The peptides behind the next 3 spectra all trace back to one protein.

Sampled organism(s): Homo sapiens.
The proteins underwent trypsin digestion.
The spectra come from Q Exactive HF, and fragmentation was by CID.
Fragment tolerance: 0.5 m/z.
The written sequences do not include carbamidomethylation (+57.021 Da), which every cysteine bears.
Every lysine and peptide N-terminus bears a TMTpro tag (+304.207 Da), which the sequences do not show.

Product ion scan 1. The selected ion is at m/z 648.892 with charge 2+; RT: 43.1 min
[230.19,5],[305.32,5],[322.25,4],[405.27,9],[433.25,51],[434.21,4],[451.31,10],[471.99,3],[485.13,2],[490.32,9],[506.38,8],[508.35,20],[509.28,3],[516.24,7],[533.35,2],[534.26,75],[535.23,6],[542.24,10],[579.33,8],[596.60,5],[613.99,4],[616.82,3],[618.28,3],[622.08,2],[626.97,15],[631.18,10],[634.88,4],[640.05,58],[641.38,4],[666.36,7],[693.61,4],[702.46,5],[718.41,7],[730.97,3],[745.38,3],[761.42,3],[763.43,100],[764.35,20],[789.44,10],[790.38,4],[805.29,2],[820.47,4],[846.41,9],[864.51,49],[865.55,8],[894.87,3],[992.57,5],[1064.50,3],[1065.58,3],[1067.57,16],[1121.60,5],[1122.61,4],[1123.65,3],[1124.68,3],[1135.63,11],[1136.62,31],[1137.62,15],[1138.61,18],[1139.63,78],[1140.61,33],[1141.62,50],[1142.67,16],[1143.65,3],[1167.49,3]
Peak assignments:
m/z 451.31: y1+
m/z 508.35: y2+
m/z 579.33: y3+
m/z 666.36: y4+
m/z 763.43: y5+
m/z 864.51: y6+
m/z 433.25: b1+
m/z 534.26: b2+
m/z 631.18: b3+
m/z 718.41: b4+
m/z 789.44: b5+
m/z 846.41: b6+
m/z 490.32: y2-H2O+
m/z 745.38: y5-H2O+
m/z 516.24: b2-H2O+
m/z 405.27: a1+
m/z 506.38: a2+
m/z 761.42: a5+
m/z 640.05: precursor-H2O++
m/z 509.28: y2+ iso1
m/z 535.23: b2+ iso1
m/z 764.35: y5+ iso1
m/z 790.38: b5+ iso1
m/z 865.55: y6+ iso1
First choice: QTPSAGK
Est. probability: 99%

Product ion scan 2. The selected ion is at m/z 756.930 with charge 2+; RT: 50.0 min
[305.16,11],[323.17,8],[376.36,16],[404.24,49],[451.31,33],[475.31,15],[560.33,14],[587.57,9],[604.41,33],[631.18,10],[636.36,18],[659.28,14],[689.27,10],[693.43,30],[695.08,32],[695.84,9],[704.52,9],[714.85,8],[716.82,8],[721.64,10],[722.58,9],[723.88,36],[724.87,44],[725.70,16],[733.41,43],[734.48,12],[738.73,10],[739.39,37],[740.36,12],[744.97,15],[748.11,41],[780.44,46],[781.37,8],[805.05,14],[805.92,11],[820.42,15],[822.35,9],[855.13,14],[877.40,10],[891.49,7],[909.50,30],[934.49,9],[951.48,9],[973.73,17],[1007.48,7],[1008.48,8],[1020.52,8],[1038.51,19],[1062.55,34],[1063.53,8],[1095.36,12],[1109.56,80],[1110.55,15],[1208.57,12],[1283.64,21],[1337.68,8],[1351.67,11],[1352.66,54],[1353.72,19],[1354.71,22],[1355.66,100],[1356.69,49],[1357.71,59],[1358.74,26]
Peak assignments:
m/z 451.31: y1+
m/z 636.36: y3+
m/z 693.43: y4+
m/z 780.44: y5+
m/z 909.50: y6+
m/z 1038.51: y7+
m/z 1109.56: y8+
m/z 404.24: b1+
m/z 475.31: b2+
m/z 604.41: b3+
m/z 733.41: b4+
m/z 820.42: b5+
m/z 877.40: b6+
m/z 934.49: b7+
m/z 1062.55: b8+
m/z 891.49: y6-H2O+
m/z 1020.52: y7-H2O+
m/z 376.36: a1+
m/z 748.11: precursor-H2O++
m/z 734.48: b4+ iso1
m/z 781.37: y5+ iso1
m/z 1063.53: b8+ iso1
m/z 1110.55: y8+ iso1
First choice: VAEESGGQK
Est. probability: 99%

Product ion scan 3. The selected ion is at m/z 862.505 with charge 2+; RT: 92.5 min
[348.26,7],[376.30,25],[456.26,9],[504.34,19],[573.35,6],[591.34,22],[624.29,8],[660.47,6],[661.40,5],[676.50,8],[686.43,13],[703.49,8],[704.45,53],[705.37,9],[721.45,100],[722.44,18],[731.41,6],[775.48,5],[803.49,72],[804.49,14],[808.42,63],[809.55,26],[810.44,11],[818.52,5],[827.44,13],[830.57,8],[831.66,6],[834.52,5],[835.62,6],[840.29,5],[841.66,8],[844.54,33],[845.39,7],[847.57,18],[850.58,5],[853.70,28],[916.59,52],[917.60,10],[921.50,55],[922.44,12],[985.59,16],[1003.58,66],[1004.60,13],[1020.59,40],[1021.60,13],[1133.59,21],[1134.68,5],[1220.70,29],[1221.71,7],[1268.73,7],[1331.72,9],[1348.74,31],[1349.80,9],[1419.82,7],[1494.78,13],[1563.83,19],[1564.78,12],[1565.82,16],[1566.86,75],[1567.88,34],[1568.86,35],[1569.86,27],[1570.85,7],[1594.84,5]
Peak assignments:
m/z 456.26: y4+
m/z 624.29: y6+
m/z 721.45: y7+
m/z 808.42: y8+
m/z 921.50: y9+
m/z 1020.59: y10+
m/z 1133.59: y11+
m/z 1220.70: y12+
m/z 1348.74: y13+
m/z 376.30: b1+
m/z 504.34: b2+
m/z 591.34: b3+
m/z 704.45: b4+
m/z 803.49: b5+
m/z 916.59: b6+
m/z 1003.58: b7+
m/z 1268.73: b10+
m/z 703.49: y7-H2O+
m/z 1331.72: y13-NH3+
m/z 573.35: b3-H2O+
m/z 686.43: b4-H2O+
m/z 985.59: b7-H2O+
m/z 348.26: a1+
m/z 676.50: a4+
m/z 775.48: a5+
m/z 853.70: precursor-H2O++
m/z 705.37: b4+ iso1
m/z 722.44: y7+ iso1
m/z 804.49: b5+ iso1
m/z 809.55: y8+ iso1
m/z 917.60: b6+ iso1
m/z 922.44: y9+ iso1
m/z 1004.60: b7+ iso1
m/z 1021.60: y10+ iso1
m/z 1134.68: y11+ iso1
m/z 1221.71: y12+ iso1
m/z 1349.80: y13+ iso1
First choice: AQSLVISPPAPSPR
Est. probability: 99%

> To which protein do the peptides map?
Proliferation marker protein Ki-67 (MKI67, P46013).